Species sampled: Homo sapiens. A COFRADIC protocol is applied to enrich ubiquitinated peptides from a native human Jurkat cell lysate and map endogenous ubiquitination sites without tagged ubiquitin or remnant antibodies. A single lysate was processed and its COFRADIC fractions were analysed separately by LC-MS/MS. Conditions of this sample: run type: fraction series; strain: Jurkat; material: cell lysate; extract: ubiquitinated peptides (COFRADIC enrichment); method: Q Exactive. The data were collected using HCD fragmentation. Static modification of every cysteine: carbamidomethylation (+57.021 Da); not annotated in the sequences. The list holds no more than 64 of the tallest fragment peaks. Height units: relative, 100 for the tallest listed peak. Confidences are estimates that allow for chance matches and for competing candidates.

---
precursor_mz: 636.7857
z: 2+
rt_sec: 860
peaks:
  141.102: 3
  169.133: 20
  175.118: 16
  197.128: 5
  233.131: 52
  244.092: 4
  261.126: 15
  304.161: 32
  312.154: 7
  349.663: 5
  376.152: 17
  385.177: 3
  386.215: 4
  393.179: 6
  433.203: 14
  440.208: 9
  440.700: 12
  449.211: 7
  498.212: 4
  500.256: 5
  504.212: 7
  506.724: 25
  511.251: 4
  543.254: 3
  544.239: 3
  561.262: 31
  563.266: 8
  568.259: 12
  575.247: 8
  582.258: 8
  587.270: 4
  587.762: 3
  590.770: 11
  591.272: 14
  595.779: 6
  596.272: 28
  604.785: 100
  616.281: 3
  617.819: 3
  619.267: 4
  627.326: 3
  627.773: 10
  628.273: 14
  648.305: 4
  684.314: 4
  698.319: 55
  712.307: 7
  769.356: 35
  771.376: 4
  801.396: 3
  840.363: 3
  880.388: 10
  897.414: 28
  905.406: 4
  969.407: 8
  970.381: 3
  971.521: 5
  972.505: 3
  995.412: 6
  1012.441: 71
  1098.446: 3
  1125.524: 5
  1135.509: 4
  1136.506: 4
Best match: M[Oxidation]IDQAHQEER
Chance of being right: 0.99
Modifications: oxidation on M1 | Chemical formula: C50H81N17O20S | Theoretical neutral mass: 1271.5564 Da | Explained intensity: 80% | Order taken from the database: none
Annotated peaks: y1 = 175.118, b2-CH4SO = 197.128, a2 = 233.131, int. DQ = 244.092, b2 = 261.126, y2 = 304.161, b3-CH4SO = 312.154, y5 2+ = 349.663, b3 = 376.152, y6 2+ = 385.177, y3 = 433.203, y7-H2O 2+ = 440.208, y7-NH3 2+ = 440.700, y7 2+ = 449.211, y8-NH3 2+ = 498.212, b4 = 504.212, y8 2+ = 506.724, b5-CH4SO = 511.251, y4-H2O = 543.254, y4-NH3 = 544.239, y4 = 561.262, y9 2+ = 563.266, b5 = 575.247, prec-CH4SO 2+ = 604.785, prec-H2O 2+ = 627.773, prec-NH3 2+ = 628.273, b6-CH4SO = 648.305, a6 = 684.314, y5 = 698.319, b6 = 712.307, y6 = 769.356, b7 = 840.363, y7-NH3 = 880.388, y7 = 897.414, b8-CH4SO = 905.406, b8 = 969.407, y8-NH3 = 995.412, y8 = 1012.441, b9 = 1098.446, y9 = 1125.524